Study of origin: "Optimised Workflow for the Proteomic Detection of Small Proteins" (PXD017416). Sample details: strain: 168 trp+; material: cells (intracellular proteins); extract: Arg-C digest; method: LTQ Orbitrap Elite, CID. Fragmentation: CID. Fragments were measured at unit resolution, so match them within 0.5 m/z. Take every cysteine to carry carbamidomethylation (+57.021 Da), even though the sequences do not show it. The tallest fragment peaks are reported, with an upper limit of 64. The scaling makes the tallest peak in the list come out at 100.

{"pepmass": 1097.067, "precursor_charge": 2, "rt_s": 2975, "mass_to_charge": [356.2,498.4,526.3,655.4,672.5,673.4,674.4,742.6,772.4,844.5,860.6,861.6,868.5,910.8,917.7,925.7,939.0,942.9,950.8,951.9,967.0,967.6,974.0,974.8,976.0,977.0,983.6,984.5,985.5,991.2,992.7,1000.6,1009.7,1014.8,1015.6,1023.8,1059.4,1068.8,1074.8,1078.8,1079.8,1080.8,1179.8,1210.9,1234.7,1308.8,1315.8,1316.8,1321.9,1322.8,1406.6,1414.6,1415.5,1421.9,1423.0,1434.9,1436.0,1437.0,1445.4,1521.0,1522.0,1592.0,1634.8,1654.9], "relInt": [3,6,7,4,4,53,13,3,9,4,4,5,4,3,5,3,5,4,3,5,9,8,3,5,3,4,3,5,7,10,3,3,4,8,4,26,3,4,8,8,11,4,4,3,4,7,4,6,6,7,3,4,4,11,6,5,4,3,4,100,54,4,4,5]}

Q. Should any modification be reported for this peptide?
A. Negative.

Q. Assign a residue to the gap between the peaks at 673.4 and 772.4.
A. Difference 99.0, in line with valine (V) (residue mass 99.1).

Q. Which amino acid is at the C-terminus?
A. E, glutamate.

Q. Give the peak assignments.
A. 673.4 (y6); 772.4 (y7 +V); 1434.9 (y13); 1654.9 (y15 +GY); 991.2 (y18^2 +LNV); 983.6 (b9); 1179.8 (b11 +PV); 1308.8 (b12 +E); 1421.9 (b13 +I); 1521.0 (b14 +V); 967.0 (b18^2); 1023.8 (b19^2 +I); 655.4 (y6-18); 742.6 (b7-17); 674.4 (y6 13C); 1423.0 (b13 13C); 1436.0 (y13 13C); 1522.0 (b14 13C)

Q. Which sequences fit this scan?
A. LVLNVGYSHPVEIVPEEGIE - confident, 99%